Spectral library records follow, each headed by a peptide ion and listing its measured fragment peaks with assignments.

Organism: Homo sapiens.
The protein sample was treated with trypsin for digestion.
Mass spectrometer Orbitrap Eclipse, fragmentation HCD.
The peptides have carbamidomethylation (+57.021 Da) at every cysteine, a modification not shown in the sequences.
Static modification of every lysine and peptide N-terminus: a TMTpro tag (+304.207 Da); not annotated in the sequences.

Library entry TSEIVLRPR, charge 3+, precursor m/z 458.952
110.0712=50%
120.0807=17%
136.0756=23%
156.0654=13%
158.0923=13% y1-17
159.0755=22%
175.1188=50% y1
181.6060=12%
181.6127=54%
185.1647=16% internal IV-28
212.1393=15%
213.1595=14% internal IV
217.0819=13% internal SE
230.1700=21%
253.1659=19%
254.1610=17% y2-18
255.1451=44% y2-17
272.1716=62% y2
294.6930=21%
305.2144=54% cleaved tag
323.2250=18%
330.1663=13% internal SEI
376.2515=14%
377.2584=41% y6^2
388.2878=12%
406.2623=22% b1
411.2466=23% y3-17
451.3200=100%
452.2830=23%
466.2770=13%
475.2839=31% b2-18
484.3245=12%
493.2944=47% b2
499.3356=12%
524.3306=61% y4-17
535.8198=13%
541.3572=20% y4
546.3574=18%
553.3314=20%
564.3316=28%
573.3422=11%
588.3794=13%
594.3422=24% a3
598.4046=13%
604.3265=11% b3-18
607.3548=12%
607.8551=32%
609.8655=21%
610.3641=22%
610.8648=26%
622.3371=93% b3
623.3987=55% y5-17
640.4255=23% y5
735.4211=20% b4
736.4832=36% y6-17
753.5087=15% y6
813.4825=17%
865.5261=19% y7-17
909.5516=11%
927.5612=16%
952.5579=46% y8-17
969.5839=24% y8
1053.6073=15%
1070.6333=12%
Chance of being right: 99%

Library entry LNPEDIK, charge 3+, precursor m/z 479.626
179.1696=1%
181.6097=3%
185.1647=1%
195.0763=1%
195.6553=2%
198.0871=3%
199.1075=11% internal PE-28
201.1232=6%
227.1025=10% internal PE
230.1700=7%
232.1766=1%
233.1801=6%
266.6741=1%
270.1447=2%
280.6900=2%
292.6899=4%
304.2305=1%
305.2144=19% cleaved tag
322.2409=1%
324.1190=5% internal PED-18
342.1295=19% internal PED
343.7114=3%
371.2088=2%
388.2878=3%
390.3034=15% a1
417.2953=2%
417.3150=1%
418.2984=42% b1
422.1194=1%
435.3250=3%
444.2618=2% y5-18^2
450.3172=5%
451.3197=72% y1
461.3038=1%
487.3199=8%
488.3304=1%
489.3355=13%
504.3464=11% a2
531.3383=5%
532.3411=100% b2
533.3226=4%
549.3861=2%
550.3881=17%
560.3726=6%
564.4039=16% y2
617.3939=8%
661.4199=2% y3-18
663.4720=2%
676.4306=3%
677.4139=1%
679.4303=20% y3
685.4126=1%
686.4150=11%
703.4231=1%
704.4255=10%
747.4678=3%
757.4517=4%
758.4365=2% b4
774.4630=2%
775.4622=9%
790.4621=3% y4-18
808.4725=2% y4
856.4356=1% b5-17
873.4625=9% b5
Chance of being right: 99%

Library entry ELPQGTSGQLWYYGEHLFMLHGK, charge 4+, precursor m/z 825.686
110.0710=11% H immonium
112.5605=5%
118.7280=6%
125.4167=5%
136.0754=5% Y immonium
159.0913=22% W immonium
162.0870=5%
169.1330=5%
169.1384=4%
181.6057=8%
181.6126=43%
186.0873=6% internal QG
222.9588=5%
226.1181=8% internal PQ
228.0976=4%
230.1698=7%
240.4420=5%
251.1496=6% internal HL
273.1191=7% internal SGQ
283.1394=5% internal PQG
300.1705=7% internal LW
305.2129=6% cleaved tag
322.1544=6%
322.7007=4%
323.2031=6% y3^2
324.1296=8% internal GEH
331.2136=5%
386.7295=10%
415.2400=14%
434.2563=39% b1
451.3194=16% y1
465.7635=7%
500.2747=15%
508.3408=40% y2
519.3463=9% a2
528.7883=7%
547.3405=100% b2
564.4037=5%
600.2778=5%
643.8710=9% y8^2
645.3995=37% y3
656.2979=4%
658.3606=5%
736.9029=14% y10^2
744.4583=7% a4
747.3446=4%
758.4825=15% y4
763.3420=7%
772.4505=27% b4
818.4341=15% y11^2
829.4725=13% b5
889.5226=15% y5
899.9658=16% y12^2
930.5197=12% b6
991.4676=4%
993.0053=9% y13^2
1017.5511=5% b7
1036.5924=20% y6
1041.4464=4%
1049.5494=6% y14^2
1149.6738=5% y7
1202.6299=12% b9
1287.7279=4%
1316.7197=5%
Chance of being right: 99%

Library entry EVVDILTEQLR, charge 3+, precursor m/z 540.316
120.0804=18%
136.0753=3%
148.8726=5%
148.8775=6%
148.8823=3%
158.0919=6% y1-17
175.1185=17% y1
181.6100=9%
197.1280=3% internal LT-18
199.1801=3%
201.1228=7% internal DI-28
215.1020=6% internal VD
215.1383=2% internal LT
229.1177=2% internal DI
230.1697=4%
231.0971=3% internal TE
240.0976=3%
262.1181=3%
271.1760=4% y2-17
288.2024=5% y2
305.2137=5% cleaved tag
359.1554=5% internal TEQ
376.2508=12%
381.2238=3%
382.2080=2%
399.2343=5% y3-17
404.2822=2%
406.2617=3% a1
416.2611=14% y3
427.7287=2%
433.2537=2%
434.2563=40% b1
451.3192=4%
472.2393=2% internal LTEQ
489.3351=14%
505.3298=7% a2
531.3034=3%
533.3246=51% b2
545.3036=18% y4
549.2836=2%
602.3248=5%
604.3970=3% a3
606.3046=11%
617.3933=9%
628.3403=2% y5-18
632.3929=16% b3
646.3510=60% y5
652.3979=8%
656.3351=3%
677.3781=7%
705.3724=12%
741.4237=6% y6-18
746.4175=5%
747.4197=100% b4
757.3975=6%
759.4344=39% y6
832.5092=3% a5
852.4402=5%
854.4495=5%
854.5081=2% y7-18
860.5034=13% b5
872.5178=5% y7
966.4841=3%
987.5451=8% y8
Chance of being right: 99%